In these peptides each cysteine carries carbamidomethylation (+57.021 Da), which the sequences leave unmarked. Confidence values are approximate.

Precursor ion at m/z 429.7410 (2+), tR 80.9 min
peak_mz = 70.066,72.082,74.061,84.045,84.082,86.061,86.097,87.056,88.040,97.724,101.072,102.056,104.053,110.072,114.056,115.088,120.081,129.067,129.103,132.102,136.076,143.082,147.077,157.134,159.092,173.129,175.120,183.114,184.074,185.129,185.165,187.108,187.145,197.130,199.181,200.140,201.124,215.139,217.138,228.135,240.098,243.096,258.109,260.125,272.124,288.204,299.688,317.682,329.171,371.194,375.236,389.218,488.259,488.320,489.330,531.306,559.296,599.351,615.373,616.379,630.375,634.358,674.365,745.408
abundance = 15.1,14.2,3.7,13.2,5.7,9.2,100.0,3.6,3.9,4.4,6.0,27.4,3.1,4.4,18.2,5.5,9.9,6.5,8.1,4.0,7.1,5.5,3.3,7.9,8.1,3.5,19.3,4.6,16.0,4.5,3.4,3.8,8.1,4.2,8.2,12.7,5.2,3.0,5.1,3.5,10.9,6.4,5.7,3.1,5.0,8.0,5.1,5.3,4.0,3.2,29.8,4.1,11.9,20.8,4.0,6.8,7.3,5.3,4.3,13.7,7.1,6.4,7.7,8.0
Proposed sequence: [+42.0106]-AEQLSLR
Estimated probability: 99%
Elemental formula: C36H63N11O13
Monoisotopic mass: 857.4607 Da
Precursor error: +7.9 ppm
Matched intensity: 53%
Bond coverage: 6 of 6
Species: Nematostella vectensis
Observed mass: 857.467 Da
Labelled peaks:
mz,ion
175.12,y1
288.20,y2
375.24,y3
488.32,y4
616.38,y5
114.06,b1
243.10,b2
599.35,y5-NH3
299.69,y5-H2O²⁺
86.06,a1
173.13,int(LS-CO)
183.11,int(LS-H2O)
201.12,int(LS)
240.10,int(EQ-H2O)
258.11,int(EQ)
371.19,int(EQL)
84.05,imm E-H2O
86.10,imm L/I
101.07,imm Q
102.06,imm E

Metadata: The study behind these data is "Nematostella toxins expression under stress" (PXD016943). Sample: Nematostella vectensis. The enzyme used for digestion was trypsin. Instrument: Q Exactive (fragmentation by HCD).